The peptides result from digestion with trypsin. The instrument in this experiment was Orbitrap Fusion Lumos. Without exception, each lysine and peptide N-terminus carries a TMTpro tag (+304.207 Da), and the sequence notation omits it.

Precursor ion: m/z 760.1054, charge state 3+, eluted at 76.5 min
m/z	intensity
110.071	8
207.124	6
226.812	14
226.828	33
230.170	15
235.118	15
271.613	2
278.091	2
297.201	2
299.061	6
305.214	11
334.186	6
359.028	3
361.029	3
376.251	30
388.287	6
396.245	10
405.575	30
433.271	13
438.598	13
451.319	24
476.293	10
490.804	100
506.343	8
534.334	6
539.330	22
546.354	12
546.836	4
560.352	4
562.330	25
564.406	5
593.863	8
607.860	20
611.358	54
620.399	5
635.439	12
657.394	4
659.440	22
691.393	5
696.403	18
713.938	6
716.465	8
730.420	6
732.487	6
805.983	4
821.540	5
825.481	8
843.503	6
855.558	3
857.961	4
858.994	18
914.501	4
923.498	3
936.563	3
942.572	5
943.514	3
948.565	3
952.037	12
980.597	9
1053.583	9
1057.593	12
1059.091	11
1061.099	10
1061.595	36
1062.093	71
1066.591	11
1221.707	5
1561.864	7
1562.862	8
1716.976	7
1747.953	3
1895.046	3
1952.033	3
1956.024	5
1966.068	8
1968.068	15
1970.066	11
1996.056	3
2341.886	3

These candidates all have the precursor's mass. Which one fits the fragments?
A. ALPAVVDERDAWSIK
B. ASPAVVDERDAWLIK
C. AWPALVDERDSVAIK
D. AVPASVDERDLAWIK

C

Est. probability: 99%
Matched peaks:
  451.319 y1
  564.406 y2
  635.439 y3
  821.540 y5
  936.563 y6
  546.836 y7++
  1221.707 y8
  611.358 y8++
  1716.976 y13
  858.994 y13++
  952.037 y14++
  376.251 b1
  562.330 b2
  730.420 b4
  843.503 b5
  942.572 b6
  1057.593 b7
  857.961 b13++
  914.501 b14++
  943.514 y14-NH3++
  534.334 a2
  305.214 cleaved tag